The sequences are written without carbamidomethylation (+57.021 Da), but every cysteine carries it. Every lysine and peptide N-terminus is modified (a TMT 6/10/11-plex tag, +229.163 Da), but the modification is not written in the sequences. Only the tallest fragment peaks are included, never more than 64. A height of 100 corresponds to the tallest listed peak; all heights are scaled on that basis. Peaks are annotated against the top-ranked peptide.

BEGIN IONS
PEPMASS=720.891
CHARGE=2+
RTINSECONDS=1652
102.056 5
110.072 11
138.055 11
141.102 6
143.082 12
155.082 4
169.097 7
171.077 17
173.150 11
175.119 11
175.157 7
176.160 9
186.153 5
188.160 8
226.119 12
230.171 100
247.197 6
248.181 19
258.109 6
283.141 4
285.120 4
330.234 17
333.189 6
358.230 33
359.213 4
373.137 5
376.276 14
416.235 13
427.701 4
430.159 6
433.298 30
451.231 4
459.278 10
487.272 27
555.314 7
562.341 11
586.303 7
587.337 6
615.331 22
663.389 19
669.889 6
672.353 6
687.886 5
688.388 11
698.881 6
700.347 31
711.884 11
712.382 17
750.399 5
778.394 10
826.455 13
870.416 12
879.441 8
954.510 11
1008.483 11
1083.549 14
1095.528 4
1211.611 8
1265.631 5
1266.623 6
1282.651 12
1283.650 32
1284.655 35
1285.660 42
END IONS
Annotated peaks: 376.276 -> y1 +K | 433.298 -> y2 +G | 562.341 -> y3 +E | 663.389 -> y4 +T | 826.455 -> y5 +Y | 954.510 -> y6 +Q | 1083.549 -> y7 +E | 358.230 -> b1 +Q | 487.272 -> b2 +E | 615.331 -> b3 +Q | 778.394 -> b4 +Y | 879.441 -> b5 +T | 1008.483 -> b6 +E | 330.234 -> a1 | 459.278 -> a2 | 587.337 -> a3 | 750.399 -> a4 | 711.884 -> precursor-H2O(2+) | 712.382 -> precursor-NH3(2+) | 102.056 -> imm. E | 230.171 -> intact tag
Peptide: QEQYTEGK - very strong
Modifications: only the fixed ones; Chemical formula: C57[13C]8H103N13[15N]2O21; Calculated mass: 1439.7662 Da; Protein's organism: Oreochromis niloticus

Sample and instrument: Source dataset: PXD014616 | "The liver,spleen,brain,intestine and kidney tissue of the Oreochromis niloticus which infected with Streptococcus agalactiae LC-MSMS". Species of origin: Oreochromis niloticus niloticus. The sample: fraction: 5. The sample was digested using trypsin. The measurements used Q Exactive as the mass spectrometer and HCD for fragmentation.